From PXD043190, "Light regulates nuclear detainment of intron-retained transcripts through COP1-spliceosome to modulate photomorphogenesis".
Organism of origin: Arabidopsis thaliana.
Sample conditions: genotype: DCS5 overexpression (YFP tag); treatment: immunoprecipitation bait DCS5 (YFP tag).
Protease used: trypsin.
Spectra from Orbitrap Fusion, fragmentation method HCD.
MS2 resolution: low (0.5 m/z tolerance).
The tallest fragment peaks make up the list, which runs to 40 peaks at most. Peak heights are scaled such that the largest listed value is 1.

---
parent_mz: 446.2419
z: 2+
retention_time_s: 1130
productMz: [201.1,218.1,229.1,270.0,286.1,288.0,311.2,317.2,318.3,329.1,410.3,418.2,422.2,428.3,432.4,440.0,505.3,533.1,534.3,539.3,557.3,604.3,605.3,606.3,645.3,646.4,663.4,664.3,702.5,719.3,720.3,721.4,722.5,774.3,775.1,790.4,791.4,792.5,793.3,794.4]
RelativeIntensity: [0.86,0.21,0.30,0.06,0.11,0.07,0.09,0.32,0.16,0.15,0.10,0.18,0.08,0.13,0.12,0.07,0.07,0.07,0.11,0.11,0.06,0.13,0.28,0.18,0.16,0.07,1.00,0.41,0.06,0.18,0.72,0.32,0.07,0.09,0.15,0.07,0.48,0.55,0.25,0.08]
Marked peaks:
- y2, 218.1
- y3, 317.2
- y4, 418.2
- y5, 505.3
- y6, 606.3
- y7, 663.4
- y8, 792.5
- b2, 229.1
- b3, 286.1
- y7-18, 645.3
- y8-18, 774.3
- b6-18, 557.3
- a2, 201.1
- y7+i, 664.3
- y8+i, 793.3
Candidate: VEGTSTVAK (confidence 99%)
Calculated monoisotopic mass: 890.4709 Da
Explained intensity: 55%
Bond coverage: 7 of 8
Specificity: one end was not made by the enzyme
Order taken from the database: A8-K9